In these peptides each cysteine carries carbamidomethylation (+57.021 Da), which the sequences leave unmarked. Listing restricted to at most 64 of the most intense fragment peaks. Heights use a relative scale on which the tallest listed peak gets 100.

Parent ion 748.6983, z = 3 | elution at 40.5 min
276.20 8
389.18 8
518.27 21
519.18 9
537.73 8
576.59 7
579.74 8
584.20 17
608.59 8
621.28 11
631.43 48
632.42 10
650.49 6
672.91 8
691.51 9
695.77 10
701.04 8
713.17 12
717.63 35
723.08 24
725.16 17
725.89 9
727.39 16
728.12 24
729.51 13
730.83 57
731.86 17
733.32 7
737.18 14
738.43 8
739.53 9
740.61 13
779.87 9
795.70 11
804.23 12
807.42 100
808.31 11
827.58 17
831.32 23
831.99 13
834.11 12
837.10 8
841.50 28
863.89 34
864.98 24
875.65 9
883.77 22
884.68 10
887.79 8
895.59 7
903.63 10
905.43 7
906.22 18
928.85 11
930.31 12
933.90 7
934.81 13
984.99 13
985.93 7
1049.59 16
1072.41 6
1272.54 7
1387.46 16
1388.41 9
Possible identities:
* NGDLAIDEDEAEDLLIEIEK	0.90
Formula: C95H154N22O40
Mass error: +1.7 ppm
Matched intensity: 39%
Species: Eubacterium limosum
Residues whose order the peaks leave open: N1-A5, D7-E10, A11-E12
Peak identities: 276.20 y2; 389.18 y3; 518.27 y4; 519.18 y4 iso1; 584.20 b6; 631.43 y5; 632.42 y5 iso1; 727.39 y6-NH3; 807.42 b15^2+; 831.32 y14^2+; 863.89 b16^2+; 887.79 y15^2+; 928.85 b17^2+; 984.99 b18^2+; 1049.59 b19^2+; 1072.41 b10; 1272.54 b12; 1387.46 b13; 1388.41 b13 iso1

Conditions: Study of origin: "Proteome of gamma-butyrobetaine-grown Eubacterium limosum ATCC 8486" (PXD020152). This sample is of Eubacterium limosum origin. The sample: strain: ATCC 8486; genome: CP019962.1; material: cells; treatment: gamma-butyrobetaine as growth substrate; dose: 50 mM; medium: defined anaerobic low salt medium. The digest was prepared with trypsin. The spectra were recorded on Orbitrap Fusion. MS2 resolution: low (0.5 m/z tolerance).